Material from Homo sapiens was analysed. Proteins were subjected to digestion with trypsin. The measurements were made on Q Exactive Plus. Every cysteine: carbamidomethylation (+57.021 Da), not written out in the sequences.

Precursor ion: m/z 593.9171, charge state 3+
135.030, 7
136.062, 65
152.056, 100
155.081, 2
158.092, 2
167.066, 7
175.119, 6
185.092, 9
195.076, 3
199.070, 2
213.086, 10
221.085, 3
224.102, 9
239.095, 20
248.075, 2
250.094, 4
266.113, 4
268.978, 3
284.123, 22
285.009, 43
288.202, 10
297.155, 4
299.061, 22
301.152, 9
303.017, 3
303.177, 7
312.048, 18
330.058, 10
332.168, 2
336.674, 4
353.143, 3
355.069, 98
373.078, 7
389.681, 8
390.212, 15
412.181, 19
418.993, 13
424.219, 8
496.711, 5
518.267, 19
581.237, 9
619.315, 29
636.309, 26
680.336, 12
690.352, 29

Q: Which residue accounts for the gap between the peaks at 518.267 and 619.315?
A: Here the gap is 101.048, a match for threonine (T) with its residue mass of 101.048.

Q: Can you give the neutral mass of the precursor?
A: 1778.729 Da, obtained as 3 × (m/z − 1.00728).

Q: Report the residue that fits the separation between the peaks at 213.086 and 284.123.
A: The spacing of 71.037 matches alanine (A), whose residue mass is 71.037.

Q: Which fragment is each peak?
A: 175.119 y1+, 303.177 y3+, 390.212 y4+, 518.267 y5+, 619.315 y6+, 690.352 y7+, 213.086 b2+, 284.123 b3+, 412.181 b4+, 158.092 y1-NH3+, 301.152 y6-H2O++, 336.674 y7-H2O++, 195.076 b2-H2O+, 266.113 b3-H2O+, 185.092 a2+, 297.155 int PAQ

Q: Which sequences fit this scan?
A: DPAQPMS(ph)PGEATQSGAR
Certainty: high, 99%
Other contenders: none found

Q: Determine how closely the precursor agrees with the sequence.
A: Theoretical m/z = 593.9171, thus error = 0.0 ppm.

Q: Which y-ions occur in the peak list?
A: y1, y3, y4, y5, y6 and y7.

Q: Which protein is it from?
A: Myb-binding protein 1A (MYBBP1A, Q9BQG0), residues 5 to 21.

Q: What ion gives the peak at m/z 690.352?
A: That's y7+ at m/z 690.352, in other words the last 7 residues (ATQSGAR), charge 1+.